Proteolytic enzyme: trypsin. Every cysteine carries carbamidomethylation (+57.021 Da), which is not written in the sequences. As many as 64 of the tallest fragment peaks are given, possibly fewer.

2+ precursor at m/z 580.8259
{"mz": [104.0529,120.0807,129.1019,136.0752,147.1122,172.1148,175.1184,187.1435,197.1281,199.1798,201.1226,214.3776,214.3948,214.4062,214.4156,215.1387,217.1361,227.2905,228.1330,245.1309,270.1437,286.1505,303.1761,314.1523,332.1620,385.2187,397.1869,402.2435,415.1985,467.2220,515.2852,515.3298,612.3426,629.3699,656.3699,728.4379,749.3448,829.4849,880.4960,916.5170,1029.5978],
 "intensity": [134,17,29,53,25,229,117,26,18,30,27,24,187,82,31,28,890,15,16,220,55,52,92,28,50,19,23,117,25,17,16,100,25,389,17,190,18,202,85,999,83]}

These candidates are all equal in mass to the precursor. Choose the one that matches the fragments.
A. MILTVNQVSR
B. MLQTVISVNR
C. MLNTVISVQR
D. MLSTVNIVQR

MLSTVNIVQR, labeled D. The b and y ions that match come to 4 for A, 4 for B, 6 for C and 11 for D.

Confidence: very strong
Annotated peaks:
mz,ion
104.0529,imm(M)
175.1184,y1
201.1226,int(LS)
217.1361,a2
228.1330,int(NI)
245.1309,b2
286.1505,y2-NH3
303.1761,y2
314.1523,b3-H2O
332.1620,b3
385.2187,y3-NH3
402.2435,y3
415.1985,b4-H2O
515.3298,y4
612.3426,y5-NH3
629.3699,y5
728.4379,y6
829.4849,y7
916.5170,y8
1029.5978,y9